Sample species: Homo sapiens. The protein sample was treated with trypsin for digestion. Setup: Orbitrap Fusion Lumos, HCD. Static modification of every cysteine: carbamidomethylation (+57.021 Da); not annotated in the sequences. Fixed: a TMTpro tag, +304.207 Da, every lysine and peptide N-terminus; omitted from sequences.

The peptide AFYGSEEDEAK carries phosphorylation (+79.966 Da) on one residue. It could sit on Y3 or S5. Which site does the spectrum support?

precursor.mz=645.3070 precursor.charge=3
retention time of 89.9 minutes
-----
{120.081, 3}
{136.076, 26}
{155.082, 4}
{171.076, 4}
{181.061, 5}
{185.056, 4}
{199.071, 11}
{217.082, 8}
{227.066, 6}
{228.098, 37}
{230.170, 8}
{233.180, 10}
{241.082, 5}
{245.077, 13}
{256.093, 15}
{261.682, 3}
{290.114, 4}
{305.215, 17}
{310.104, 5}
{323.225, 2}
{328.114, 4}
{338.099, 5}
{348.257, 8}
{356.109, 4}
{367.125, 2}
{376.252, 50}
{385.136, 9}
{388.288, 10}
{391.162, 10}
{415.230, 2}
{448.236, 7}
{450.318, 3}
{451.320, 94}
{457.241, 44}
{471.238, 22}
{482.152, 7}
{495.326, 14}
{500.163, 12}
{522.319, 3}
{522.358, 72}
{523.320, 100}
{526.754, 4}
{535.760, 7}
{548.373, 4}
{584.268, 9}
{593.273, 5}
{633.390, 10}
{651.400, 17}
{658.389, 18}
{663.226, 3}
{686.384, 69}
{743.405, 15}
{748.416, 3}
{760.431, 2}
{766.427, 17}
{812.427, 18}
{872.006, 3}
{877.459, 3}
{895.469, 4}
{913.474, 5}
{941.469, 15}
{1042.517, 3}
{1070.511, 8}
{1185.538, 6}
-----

The site of modification is S5; the peptide is AFYGS[Phospho]EEDEAK. Ion evidence (b3 at 686.384 and b4 at 743.405) fits S5, not Y3.

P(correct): 99%
Annotated peaks: Imm-F at 120.081, Imm-Y at 136.076, internal-ED-28 at 217.082, internal-ED-18 at 227.066, internal-ED at 245.077, y2^2 at 261.682, tag ion at 305.215, a1 at 348.257, b1 at 376.252, y5^2 at 448.236, y1 at 451.320, a2 at 495.326, y2 at 522.358, b2 at 523.320, y3-18 at 633.390, y3 at 651.400, a3 at 658.389, b3 at 686.384, b4 at 743.405, y4-18 at 748.416, y4 at 766.427, b5-98 at 812.427, y5-18 at 877.459, y5 at 895.469, b6-98 at 941.469, b7-98 at 1070.511, b8-98 at 1185.538